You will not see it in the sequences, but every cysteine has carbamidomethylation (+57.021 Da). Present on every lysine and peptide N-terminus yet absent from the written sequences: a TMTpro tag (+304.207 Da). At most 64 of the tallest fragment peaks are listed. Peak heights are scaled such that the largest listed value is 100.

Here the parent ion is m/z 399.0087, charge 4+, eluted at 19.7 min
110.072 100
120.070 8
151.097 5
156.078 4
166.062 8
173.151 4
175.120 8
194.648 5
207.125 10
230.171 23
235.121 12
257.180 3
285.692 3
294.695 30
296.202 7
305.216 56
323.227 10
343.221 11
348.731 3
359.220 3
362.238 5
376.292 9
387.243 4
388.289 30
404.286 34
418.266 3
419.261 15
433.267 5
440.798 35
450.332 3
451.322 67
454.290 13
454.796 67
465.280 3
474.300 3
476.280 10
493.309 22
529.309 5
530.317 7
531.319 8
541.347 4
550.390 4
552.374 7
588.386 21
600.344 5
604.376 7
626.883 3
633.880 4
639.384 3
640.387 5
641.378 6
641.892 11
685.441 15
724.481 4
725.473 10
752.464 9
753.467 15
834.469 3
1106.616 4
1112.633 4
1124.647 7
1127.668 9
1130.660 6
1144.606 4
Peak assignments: 451.32 is y1 +K | 588.39 is y2 +H | 294.70 is y2^2 | 685.44 is y3 +P | 343.22 is y3^2 | 362.24 is b1 +G | 419.26 is b2 +G | 476.28 is b3 +G | 454.80 is b4^2 +K | 207.13 is int(PH-28) | 235.12 is int(PH) | 110.07 is immonium H | 305.22 is cleaved tag
Candidate peptides: {"GGGKPHK": "99%"}
Mods: only the fixed ones
Chemical formula: C53[13C]21H124N14[15N]6O17
Calculated monoisotopic mass: 1591.9980 Da
Precursor error: +4.8 ppm
Matched intensity: 50%
Backbone bonds with an ion: 6 of 6
From protein: Inactive phospholipase C-like protein 2 (Plcl2, Q8K394)
Taxon: Mus musculus
Neutral mass: 1592.006 Da
Residues whose order the peaks leave open: none

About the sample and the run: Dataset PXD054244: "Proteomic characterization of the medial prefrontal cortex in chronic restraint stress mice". The origin of the sample is Mus musculus. Sample conditions: material: medial prefrontal cortex. Proteins were proteolysed with trypsin. Tandem mass spectra were obtained on Orbitrap Fusion Lumos.